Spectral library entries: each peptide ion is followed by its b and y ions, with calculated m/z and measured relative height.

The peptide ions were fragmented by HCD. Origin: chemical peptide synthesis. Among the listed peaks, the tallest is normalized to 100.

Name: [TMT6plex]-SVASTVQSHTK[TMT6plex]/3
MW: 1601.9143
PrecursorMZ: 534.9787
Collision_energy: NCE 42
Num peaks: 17
307.695 13 y3^2
317.202 13 b1
351.211 6 y4^2
376.276 49 y1
416.271 29 b2
477.323 100 y2
487.308 46 b3
563.806 1 b9^2
574.340 46 b4
614.382 27 y3
675.387 78 b5
701.414 32 y4
774.456 23 b6
829.473 9 y5
902.514 13 b7
928.541 1 y6
989.547 5 b8

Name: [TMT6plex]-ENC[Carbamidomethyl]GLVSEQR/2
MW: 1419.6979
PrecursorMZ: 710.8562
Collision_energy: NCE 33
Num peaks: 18
175.119 32 y1
303.178 100 y2
359.213 28 b1
432.220 3 y3
473.256 10 b2
519.252 10 y4
618.321 6 y5
633.286 7 b3
690.308 14 b4
731.405 2 y6
788.426 9 y7
803.392 28 b5
902.460 28 b6
948.457 5 y8
989.492 10 b7
1062.500 14 y9
1118.535 27 b8
1246.594 8 b9

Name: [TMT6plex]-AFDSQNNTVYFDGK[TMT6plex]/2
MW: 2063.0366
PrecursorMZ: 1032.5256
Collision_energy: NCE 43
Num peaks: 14
301.207 54 b1
376.276 26 y1
433.297 89 y2
448.276 21 b2
548.324 15 y3
563.303 100 b3
650.335 14 b4
695.393 14 y4
778.393 15 b5
858.456 17 y5
892.436 10 b6
957.524 5 y6
1006.479 16 b7
1107.527 8 b8

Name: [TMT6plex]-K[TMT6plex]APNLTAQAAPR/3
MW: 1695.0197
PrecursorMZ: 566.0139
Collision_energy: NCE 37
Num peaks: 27
175.119 21 y1
272.172 21 y2
294.218 36 b1^2
329.736 51 b2^2
343.209 11 y3
378.263 8 b3^2
414.246 21 y4
435.284 80 b4^2
491.826 46 b5^2
519.788 3 y10^2
542.350 53 b6^2
577.869 55 b7^2
587.428 20 b1
613.342 46 y6
641.898 100 b8^2
658.465 13 b2
677.416 61 b9^2
712.935 30 b10^2
714.389 55 y7
827.473 21 y8
869.561 8 b4
941.516 16 y9
982.645 4 b5
1038.569 59 y10
1083.693 3 b6
1109.606 27 y11
1154.730 4 b7